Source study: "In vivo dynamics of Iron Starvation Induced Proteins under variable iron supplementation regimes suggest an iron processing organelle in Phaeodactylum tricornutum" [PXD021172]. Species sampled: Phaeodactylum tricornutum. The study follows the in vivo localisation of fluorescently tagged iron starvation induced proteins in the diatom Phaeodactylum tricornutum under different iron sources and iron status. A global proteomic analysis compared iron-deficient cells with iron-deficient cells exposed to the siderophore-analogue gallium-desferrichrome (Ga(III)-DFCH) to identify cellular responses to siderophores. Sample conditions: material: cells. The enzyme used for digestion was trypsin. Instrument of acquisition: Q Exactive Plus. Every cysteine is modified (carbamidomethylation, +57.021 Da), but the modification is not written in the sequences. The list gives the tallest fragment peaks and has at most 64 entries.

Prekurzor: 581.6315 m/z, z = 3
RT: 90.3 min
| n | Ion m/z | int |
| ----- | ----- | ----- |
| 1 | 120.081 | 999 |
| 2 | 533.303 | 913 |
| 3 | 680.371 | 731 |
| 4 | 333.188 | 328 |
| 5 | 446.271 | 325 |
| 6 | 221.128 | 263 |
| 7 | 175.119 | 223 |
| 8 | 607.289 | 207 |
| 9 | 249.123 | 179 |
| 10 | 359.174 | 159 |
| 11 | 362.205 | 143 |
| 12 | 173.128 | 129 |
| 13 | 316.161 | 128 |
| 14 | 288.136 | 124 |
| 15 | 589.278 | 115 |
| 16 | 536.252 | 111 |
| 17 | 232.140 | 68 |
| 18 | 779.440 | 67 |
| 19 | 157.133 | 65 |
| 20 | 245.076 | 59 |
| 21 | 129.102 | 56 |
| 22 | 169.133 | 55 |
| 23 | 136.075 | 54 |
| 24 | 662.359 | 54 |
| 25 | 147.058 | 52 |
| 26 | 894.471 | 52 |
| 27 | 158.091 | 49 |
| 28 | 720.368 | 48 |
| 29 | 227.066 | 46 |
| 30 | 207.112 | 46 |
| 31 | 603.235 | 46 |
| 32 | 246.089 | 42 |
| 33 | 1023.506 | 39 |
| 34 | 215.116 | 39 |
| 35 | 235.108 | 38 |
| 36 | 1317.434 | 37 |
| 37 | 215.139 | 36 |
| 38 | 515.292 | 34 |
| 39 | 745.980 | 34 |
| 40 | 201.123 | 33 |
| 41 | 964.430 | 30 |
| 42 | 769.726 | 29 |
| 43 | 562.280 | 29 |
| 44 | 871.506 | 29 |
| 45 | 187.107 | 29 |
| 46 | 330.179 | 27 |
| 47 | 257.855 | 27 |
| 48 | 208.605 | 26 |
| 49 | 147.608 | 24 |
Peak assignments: -
Possible peptides: unassigned
Observed mass: 1741.873 Da